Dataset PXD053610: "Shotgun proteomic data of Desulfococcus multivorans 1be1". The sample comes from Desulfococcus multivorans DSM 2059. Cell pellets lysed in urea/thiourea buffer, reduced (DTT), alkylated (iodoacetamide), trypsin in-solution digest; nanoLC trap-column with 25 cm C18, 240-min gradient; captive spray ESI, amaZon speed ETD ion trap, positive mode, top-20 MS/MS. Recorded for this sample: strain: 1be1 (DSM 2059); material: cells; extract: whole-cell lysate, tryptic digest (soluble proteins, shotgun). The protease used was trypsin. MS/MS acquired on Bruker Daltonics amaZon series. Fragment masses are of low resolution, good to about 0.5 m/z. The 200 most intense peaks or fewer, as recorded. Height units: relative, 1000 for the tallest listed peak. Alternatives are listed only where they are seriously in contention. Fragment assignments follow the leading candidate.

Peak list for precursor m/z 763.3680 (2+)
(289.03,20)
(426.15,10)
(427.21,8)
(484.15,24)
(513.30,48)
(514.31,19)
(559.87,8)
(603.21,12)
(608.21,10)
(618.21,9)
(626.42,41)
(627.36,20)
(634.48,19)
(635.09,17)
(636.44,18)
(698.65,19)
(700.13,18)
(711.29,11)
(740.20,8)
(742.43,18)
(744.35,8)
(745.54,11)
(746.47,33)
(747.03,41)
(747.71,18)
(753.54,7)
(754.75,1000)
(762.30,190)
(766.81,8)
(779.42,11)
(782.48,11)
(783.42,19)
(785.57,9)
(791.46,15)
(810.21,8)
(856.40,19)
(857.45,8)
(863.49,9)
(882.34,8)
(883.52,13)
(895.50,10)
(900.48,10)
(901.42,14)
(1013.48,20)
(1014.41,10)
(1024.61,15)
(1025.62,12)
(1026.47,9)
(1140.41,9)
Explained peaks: {"289.03": "y2", "513.30": "y4", "626.42": "y5", "484.15": "b4-H2O", "754.75": "parent-H2O++", "514.31": "y4 iso1", "627.36": "y5 iso1"}
Call: EEQDELGVLSHNR (99%)
PTMs: none
Chemical formula: C62H100N20O25
Theoretical neutral mass: 1524.7168 Da
Precursor mass error: +3.0 ppm
Matched intensity: 61%
Protein match: Acetyl-CoA acetyltransferase (dsmv_0521, S7TGD7)
Position in protein: 211-223
Taxon: Desulfococcus multivorans